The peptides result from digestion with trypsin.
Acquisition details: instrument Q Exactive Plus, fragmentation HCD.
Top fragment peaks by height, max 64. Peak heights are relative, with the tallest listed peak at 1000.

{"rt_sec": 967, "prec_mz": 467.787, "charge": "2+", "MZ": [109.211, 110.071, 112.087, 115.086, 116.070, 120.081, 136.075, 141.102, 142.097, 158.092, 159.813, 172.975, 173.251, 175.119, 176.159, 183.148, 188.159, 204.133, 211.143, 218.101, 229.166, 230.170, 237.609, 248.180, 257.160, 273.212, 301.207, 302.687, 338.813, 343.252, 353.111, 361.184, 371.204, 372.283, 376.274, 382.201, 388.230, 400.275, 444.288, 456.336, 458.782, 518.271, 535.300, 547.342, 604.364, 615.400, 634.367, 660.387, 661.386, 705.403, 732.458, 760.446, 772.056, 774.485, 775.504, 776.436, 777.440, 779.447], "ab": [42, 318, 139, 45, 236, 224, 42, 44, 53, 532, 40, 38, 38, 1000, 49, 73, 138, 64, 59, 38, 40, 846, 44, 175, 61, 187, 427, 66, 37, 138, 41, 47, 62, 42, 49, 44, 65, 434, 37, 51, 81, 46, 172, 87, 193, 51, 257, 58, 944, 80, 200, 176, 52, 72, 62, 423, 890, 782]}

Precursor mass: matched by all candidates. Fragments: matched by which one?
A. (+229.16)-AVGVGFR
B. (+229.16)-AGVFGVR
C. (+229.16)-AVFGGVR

Choose C, (+229.16)-AVFGGVR.

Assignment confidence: 99%
Peak identities: 175.119: y(1)+ +R, 388.230: y(4)+ +GGV, 535.300: y(5)+ +F, 634.367: y(6)+ +V, 301.207: b(1)+ +(+229.16)-A, 400.275: b(2)+ +V, 547.342: b(3)+ +F, 604.364: b(4)+ +G, 661.386: b(5)+ +G, 158.092: y(1)-NH3+, 257.160: y(2)-NH3+, 371.204: y(4)-NH3+, 518.271: y(5)-NH3+, 273.212: a(1)+, 372.283: a(2)+, 458.782: precursor-H2O++, 361.184: internal VFGG, 112.087: R-NH3 immonium, 120.081: F immonium, 230.170: cleaved tag